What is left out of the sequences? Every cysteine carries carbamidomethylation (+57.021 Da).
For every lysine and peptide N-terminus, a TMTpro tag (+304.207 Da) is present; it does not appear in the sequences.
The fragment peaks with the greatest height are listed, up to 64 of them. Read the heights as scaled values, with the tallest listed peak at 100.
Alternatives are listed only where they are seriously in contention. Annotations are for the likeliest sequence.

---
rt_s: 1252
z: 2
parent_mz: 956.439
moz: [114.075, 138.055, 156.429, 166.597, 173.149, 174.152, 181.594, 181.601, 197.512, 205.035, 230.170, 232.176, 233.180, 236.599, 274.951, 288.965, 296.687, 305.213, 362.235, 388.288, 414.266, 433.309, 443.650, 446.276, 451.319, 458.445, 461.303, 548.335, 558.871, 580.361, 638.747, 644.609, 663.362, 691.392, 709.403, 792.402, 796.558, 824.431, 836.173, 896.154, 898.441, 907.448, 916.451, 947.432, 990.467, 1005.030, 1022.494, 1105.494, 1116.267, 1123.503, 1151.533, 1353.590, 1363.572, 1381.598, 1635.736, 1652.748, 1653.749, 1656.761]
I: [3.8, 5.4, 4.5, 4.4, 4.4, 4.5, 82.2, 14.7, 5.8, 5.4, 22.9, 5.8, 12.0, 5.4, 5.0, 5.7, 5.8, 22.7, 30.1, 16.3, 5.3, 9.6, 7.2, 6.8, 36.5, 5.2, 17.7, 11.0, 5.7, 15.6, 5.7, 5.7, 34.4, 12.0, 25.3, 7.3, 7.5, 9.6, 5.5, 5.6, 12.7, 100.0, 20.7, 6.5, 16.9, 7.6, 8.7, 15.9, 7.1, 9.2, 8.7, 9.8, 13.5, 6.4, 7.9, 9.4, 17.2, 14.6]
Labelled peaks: 451.319 -> y1 +K, 580.361 -> y2 +E, 709.403 -> y3 +E, 824.431 -> y4 +D, 362.235 -> b1 +G, 461.303 -> b2 +V, 548.335 -> b3 +S, 663.362 -> b4 +D, 792.402 -> b5 +E, 691.392 -> y3-H2O, 1022.494 -> y6-H3PO4, 1151.533 -> y7-H3PO4, 1353.590 -> y9-H3PO4, 990.467 -> b7-H3PO4, 1105.494 -> b8-H3PO4, 1363.572 -> b10-H3PO4, 433.309 -> a2, 947.432 -> p-H2O++, 305.213 -> intact tag
Candidate: GVSDEDT[+79.9663]DEEK (confidence 0.99)
PTMs: phosphorylation on T7 | Formula: C63[13C]14H125N14[15N]4O35P | Explained intensity: 39% | Backbone bonds with an ion: 9 of 10 | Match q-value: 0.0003 | From protein: Rab GTPase-activating protein 1 (Rabgap1, A2AWA9) | Neutral mass: 1910.863 Da | Order not fixed by the main ion series: D6-T7

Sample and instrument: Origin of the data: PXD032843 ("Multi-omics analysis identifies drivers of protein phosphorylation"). The sample comes from Mus musculus. The study asks which genetic factors drive protein phosphorylation across genetically diverse mice. Heart, kidney and liver from one male and one female mouse of each of 58 Collaborative Cross strains were profiled for proteins, phosphopeptides and transcripts. Phosphorylation QTL were mapped and mediation analysis identified kinases and other regulators. Each run is a TMT multiplex of many mice. Recorded for this sample: strain: Collaborative Cross strains (mixed in multiplex); material: heart; treatment: fasted 6 hours; extract: Fe-NTA phosphopeptide enrichment; multiplexed samples: male and female mice of 58 Collaborative Cross strains plus pooled reference. Proteolysis: trypsin. Which fragmentation method? HCD.